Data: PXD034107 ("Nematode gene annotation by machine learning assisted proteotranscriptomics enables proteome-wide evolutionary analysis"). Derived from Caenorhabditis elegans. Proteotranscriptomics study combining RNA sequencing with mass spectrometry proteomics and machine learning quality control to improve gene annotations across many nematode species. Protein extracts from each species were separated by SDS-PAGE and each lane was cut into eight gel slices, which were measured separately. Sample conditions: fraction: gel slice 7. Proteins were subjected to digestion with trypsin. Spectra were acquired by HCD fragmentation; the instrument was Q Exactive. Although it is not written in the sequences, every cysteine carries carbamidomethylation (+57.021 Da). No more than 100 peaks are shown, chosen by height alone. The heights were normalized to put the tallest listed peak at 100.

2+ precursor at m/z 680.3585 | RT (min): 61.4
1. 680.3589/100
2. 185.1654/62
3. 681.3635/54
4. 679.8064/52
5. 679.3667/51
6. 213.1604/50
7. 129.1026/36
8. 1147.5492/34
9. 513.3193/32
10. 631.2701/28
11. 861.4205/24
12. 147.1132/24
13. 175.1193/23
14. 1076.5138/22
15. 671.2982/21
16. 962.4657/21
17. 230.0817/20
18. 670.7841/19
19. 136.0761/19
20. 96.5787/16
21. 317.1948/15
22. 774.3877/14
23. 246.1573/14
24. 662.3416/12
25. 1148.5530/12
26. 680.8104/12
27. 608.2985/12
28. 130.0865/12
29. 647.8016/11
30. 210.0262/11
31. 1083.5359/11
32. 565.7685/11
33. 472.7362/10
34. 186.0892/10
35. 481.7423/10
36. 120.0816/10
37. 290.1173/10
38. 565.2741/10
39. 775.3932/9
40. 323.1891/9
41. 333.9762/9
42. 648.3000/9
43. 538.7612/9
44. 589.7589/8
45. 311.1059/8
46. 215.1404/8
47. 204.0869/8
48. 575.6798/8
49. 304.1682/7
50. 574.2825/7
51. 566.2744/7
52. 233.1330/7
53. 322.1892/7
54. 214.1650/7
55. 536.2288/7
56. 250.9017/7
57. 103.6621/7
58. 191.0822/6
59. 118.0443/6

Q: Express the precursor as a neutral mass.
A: Neutral mass = 2 × (m/z − 1.00728) = 1358.702 Da.

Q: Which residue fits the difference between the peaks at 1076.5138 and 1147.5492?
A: The gap equals 71.0354 and corresponds to alanine (A), which has a residue mass of 71.0371.

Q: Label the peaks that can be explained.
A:
- y1, 175.12
- y2, 246.16
- y3, 317.19
- y5, 513.32
- y7, 774.39
- y8, 861.42
- y9, 962.47
- y9^2, 481.74
- y10, 1076.51
- y10^2, 538.76
- y11, 1147.55
- y11^2, 574.28
- b2, 213.16
- y9-18^2, 472.74
- y11-18^2, 565.27
- y11-17^2, 565.77
- a2, 185.17
- p^2, 680.36
- int(AN), 186.09
- b2 iso1, 214.17
- y11-17^2 iso1, 566.27
- y7 iso1, 775.39
- y11 iso1, 1148.55

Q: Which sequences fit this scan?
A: LVANTSNM[Oxidation]PVAAR (near certain, 99%)

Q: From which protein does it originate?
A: V-type proton ATPase catalytic subunit A (vha-13, Q9XW92), residues 300 to 312.